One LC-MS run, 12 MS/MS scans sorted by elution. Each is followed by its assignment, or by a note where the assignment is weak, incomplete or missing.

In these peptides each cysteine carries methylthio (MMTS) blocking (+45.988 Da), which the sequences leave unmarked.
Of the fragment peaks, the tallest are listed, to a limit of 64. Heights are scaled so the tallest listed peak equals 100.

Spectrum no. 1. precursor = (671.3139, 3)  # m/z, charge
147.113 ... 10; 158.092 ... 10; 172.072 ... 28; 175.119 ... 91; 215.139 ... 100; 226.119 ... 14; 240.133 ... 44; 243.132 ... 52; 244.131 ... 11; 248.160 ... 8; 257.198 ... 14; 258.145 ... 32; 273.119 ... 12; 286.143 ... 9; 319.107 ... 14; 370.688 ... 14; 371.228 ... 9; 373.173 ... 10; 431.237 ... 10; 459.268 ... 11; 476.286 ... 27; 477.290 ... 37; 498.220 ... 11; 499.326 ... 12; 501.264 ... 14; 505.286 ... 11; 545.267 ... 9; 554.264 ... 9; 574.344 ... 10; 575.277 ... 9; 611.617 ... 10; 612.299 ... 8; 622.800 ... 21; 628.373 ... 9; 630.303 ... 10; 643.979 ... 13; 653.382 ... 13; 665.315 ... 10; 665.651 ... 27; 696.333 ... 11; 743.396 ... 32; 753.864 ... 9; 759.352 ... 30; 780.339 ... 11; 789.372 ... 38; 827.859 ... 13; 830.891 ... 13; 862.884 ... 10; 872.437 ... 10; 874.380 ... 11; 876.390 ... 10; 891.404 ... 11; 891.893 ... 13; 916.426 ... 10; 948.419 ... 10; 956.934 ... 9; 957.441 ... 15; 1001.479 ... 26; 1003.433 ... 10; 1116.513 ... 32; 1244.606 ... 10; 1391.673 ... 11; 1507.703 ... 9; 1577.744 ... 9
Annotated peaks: no assignments
Candidates, best first: no reliable match

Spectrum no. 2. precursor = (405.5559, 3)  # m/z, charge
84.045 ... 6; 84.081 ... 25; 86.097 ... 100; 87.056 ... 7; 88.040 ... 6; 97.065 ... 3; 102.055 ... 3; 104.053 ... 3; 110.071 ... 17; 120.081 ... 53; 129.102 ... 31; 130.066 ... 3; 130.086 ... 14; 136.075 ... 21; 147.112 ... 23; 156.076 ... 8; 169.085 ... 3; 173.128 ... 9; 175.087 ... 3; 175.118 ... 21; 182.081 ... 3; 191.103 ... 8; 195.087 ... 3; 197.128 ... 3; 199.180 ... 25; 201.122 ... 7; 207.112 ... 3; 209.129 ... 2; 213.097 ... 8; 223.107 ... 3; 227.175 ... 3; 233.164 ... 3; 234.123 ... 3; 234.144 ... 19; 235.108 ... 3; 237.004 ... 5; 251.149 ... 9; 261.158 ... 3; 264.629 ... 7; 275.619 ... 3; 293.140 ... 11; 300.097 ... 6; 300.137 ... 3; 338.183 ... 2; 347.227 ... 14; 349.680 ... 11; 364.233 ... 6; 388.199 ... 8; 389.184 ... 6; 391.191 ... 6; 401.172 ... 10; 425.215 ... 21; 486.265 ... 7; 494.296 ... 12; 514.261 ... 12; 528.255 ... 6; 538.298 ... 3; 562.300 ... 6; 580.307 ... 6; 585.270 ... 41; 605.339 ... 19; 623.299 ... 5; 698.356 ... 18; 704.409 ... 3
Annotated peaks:
86.097  immonium L/I
175.118  y1
425.215  y3
136.075  immonium Y
110.071  immonium H
251.149  b2
580.307  b5
562.300  b5-H2O
364.233  b3
84.045  immonium E-H2O
538.298  y4
102.055  immonium E
338.183  y2
Candidates, best first:
* IHISEPLSYR 95%
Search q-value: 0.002

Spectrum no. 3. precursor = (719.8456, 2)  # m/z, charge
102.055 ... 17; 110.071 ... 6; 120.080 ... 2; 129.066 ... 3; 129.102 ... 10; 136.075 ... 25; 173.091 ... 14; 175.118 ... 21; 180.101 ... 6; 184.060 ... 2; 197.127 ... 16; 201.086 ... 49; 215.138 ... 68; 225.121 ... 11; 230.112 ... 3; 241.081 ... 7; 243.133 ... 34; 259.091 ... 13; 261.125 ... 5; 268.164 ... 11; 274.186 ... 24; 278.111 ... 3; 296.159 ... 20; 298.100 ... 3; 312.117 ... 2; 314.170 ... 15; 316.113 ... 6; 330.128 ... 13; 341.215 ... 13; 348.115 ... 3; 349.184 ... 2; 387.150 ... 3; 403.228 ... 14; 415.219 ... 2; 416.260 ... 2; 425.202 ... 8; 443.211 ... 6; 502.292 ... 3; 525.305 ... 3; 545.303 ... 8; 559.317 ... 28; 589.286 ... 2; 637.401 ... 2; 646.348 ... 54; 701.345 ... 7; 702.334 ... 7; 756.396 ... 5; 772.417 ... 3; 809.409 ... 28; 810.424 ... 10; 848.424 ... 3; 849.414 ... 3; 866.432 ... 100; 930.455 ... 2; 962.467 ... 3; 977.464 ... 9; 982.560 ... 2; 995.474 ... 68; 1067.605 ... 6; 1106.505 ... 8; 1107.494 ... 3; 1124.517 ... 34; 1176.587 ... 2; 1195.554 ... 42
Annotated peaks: no assignments
Candidates, best first: unidentified

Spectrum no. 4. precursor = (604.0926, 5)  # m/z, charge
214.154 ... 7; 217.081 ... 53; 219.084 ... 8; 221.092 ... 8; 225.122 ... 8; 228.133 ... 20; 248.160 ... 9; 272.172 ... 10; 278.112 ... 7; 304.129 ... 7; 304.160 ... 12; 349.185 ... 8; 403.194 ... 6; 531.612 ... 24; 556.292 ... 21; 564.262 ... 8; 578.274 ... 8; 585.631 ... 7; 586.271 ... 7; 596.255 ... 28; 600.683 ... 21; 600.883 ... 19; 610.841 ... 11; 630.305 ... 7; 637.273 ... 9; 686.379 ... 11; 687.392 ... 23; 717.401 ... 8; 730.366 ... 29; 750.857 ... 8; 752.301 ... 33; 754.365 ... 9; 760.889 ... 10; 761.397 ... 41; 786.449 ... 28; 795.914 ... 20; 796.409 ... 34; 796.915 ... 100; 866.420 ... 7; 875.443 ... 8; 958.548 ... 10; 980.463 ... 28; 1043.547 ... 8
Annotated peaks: no assignments
Candidates, best first: no confident match

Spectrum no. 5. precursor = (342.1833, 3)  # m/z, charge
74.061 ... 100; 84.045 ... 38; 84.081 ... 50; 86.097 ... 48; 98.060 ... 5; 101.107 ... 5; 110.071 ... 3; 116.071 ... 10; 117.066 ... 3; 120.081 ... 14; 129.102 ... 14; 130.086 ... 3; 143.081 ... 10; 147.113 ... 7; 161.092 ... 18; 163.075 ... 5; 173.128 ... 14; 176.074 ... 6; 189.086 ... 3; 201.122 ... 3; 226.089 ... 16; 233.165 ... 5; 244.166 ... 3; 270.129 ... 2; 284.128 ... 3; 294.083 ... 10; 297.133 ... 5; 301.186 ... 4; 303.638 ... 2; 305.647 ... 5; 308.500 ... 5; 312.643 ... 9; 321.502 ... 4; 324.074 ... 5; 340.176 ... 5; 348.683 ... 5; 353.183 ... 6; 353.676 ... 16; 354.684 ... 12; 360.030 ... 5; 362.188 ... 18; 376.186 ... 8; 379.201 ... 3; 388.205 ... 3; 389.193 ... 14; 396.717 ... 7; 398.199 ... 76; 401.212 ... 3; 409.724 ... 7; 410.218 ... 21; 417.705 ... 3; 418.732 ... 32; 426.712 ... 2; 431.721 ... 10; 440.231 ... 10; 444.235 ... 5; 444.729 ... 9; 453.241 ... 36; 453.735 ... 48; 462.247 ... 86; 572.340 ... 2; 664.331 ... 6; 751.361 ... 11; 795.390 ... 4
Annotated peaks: no assignments
Candidates, best first: none found

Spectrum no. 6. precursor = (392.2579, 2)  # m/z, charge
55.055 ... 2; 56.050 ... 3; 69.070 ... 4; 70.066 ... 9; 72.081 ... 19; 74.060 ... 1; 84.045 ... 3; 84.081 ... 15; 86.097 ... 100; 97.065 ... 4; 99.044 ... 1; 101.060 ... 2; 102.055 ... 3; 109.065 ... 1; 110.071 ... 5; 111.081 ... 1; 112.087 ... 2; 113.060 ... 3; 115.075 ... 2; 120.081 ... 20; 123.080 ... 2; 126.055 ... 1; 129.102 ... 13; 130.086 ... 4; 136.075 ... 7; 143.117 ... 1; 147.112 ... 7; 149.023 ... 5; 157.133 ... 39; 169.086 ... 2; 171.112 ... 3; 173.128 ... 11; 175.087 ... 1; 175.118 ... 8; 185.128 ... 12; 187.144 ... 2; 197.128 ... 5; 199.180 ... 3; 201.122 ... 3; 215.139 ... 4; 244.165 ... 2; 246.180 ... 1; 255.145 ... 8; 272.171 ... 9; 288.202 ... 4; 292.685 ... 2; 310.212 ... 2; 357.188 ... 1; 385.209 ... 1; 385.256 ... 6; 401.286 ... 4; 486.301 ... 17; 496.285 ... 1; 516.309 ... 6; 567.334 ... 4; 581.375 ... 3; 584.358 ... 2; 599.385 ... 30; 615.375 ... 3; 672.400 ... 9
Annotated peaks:
86.097  immonium L/I
157.133  a2
599.385  y5
486.301  y4
185.128  b2
272.171  y2
70.066  immonium P
175.118  y1
255.145  y2-NH3
385.256  y3
197.128  int LT-H2O
215.139  int LT
581.375  y5-H2O
112.087  immonium R-NH3
187.144  int LT-CO
74.060  immonium T
Candidates, best first:
* AILTIPR 80%

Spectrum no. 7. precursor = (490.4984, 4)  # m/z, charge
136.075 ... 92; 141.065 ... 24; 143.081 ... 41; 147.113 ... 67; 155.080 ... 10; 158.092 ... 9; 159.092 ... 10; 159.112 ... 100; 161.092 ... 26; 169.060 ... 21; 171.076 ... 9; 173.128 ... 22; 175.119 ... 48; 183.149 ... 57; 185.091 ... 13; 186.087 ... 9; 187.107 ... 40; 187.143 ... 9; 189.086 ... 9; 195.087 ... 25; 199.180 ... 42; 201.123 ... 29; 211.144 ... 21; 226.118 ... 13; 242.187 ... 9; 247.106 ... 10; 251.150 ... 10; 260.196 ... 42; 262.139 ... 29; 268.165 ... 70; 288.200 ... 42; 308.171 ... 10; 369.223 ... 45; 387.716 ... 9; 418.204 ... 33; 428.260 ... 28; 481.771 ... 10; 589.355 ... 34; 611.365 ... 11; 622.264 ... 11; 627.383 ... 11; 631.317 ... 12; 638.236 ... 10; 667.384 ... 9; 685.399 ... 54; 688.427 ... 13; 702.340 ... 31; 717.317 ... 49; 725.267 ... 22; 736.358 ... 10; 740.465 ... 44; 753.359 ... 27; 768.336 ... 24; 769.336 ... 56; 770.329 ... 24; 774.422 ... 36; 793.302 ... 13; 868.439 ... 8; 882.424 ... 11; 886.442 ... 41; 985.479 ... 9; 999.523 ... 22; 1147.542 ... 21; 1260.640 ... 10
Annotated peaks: no assignments
Candidates, best first: unknown

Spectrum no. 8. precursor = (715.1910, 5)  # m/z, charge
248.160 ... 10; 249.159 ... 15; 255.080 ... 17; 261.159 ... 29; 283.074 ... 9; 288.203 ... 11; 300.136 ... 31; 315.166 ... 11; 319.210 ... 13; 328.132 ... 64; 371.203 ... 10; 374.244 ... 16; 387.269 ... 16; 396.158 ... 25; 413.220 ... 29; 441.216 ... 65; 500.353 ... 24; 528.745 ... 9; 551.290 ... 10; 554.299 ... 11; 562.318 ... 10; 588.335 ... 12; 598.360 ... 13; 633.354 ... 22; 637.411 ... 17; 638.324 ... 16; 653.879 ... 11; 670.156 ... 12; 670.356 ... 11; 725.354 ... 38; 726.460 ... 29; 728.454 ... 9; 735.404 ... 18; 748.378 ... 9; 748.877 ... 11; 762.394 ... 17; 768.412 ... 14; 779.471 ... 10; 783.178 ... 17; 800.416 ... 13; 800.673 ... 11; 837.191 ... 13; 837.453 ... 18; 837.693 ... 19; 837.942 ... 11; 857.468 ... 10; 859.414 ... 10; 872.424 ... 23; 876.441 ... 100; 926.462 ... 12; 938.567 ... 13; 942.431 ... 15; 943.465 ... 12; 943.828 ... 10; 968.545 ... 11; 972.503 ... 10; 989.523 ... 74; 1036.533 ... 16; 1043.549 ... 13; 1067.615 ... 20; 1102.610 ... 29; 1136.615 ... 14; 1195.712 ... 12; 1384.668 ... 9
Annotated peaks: no assignments
Candidates, best first: unknown

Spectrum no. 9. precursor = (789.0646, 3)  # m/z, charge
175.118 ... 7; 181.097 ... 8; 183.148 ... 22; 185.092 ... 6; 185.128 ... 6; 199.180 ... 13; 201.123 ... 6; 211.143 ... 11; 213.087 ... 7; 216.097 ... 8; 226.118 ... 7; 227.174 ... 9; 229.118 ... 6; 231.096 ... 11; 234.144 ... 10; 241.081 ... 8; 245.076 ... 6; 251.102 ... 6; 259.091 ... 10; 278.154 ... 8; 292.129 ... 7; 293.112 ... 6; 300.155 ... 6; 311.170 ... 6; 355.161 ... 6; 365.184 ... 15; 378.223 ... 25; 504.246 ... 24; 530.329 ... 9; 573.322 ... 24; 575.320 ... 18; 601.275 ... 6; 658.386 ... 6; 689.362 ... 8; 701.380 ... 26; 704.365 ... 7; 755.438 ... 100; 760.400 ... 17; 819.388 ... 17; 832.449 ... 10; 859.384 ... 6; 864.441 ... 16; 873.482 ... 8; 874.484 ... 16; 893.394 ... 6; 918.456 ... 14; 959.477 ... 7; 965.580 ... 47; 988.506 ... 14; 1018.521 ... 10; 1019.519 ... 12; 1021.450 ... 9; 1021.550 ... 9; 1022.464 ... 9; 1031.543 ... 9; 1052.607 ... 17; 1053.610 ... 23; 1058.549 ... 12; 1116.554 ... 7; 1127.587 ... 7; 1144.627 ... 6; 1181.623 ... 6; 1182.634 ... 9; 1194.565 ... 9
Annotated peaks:
701.380  y7
573.322  y5
864.441  y8
1058.549  b9
1194.565  y11
959.477  b8
Candidates, best first:
* YKPNVLDEVINDTYGAPDLTK 85%
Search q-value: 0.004

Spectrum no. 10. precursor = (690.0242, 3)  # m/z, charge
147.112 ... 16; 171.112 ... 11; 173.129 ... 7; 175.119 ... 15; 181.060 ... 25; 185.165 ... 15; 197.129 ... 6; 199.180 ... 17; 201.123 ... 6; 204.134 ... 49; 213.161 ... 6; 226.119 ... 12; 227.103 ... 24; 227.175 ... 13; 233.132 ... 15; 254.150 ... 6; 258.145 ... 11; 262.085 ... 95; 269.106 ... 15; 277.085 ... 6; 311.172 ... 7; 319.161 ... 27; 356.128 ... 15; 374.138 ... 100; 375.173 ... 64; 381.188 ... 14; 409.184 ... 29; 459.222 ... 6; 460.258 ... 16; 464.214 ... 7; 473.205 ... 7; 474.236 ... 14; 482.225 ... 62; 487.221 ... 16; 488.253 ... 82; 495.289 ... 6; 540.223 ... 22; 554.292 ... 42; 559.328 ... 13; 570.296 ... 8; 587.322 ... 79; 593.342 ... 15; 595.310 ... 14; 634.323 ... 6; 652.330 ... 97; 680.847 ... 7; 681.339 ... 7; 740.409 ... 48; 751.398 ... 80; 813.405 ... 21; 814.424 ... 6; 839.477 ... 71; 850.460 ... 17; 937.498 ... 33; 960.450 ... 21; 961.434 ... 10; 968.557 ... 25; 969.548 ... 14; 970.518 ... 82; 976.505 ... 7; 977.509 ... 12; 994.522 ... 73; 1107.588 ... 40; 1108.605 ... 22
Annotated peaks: no assignments
Candidates, best first: no confident match

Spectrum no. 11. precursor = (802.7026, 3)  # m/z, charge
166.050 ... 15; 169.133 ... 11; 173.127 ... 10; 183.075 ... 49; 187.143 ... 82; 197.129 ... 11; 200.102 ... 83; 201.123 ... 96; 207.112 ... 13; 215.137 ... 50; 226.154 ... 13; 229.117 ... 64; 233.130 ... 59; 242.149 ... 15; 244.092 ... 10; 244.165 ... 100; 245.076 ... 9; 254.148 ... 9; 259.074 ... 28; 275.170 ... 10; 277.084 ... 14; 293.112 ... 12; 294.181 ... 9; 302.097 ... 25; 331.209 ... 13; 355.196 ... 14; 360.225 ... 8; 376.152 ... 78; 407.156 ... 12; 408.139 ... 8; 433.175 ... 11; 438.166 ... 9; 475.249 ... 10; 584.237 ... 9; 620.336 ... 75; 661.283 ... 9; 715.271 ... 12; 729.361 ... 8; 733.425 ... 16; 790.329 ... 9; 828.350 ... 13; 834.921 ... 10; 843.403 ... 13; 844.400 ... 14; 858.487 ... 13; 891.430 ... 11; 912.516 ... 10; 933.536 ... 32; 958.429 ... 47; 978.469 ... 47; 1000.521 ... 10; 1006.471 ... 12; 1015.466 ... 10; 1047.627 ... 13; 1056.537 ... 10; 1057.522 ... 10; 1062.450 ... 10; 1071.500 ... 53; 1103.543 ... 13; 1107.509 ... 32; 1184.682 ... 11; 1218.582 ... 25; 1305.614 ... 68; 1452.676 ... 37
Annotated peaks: no assignments
Candidates, best first: no peptide assigned

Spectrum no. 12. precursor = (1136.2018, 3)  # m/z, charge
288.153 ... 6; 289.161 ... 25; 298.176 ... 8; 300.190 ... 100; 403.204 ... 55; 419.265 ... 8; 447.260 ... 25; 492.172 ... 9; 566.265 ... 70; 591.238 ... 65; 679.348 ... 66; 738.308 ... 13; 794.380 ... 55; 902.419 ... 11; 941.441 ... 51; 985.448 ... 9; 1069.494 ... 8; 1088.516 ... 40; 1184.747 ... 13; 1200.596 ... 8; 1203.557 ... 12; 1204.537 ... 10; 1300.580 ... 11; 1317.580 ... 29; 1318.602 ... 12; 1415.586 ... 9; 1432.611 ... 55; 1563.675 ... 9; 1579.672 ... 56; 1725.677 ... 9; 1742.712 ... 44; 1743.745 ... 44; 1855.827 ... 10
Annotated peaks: no assignments
Candidates, best first: no confident match

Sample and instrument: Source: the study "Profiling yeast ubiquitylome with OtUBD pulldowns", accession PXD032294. The sample material stems from Saccharomyces cerevisiae. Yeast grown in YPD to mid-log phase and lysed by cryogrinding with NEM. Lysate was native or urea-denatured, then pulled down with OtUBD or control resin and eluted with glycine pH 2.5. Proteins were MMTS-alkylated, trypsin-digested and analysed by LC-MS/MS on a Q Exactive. Digest: trypsin. Tandem mass spectra were obtained on Q Exactive.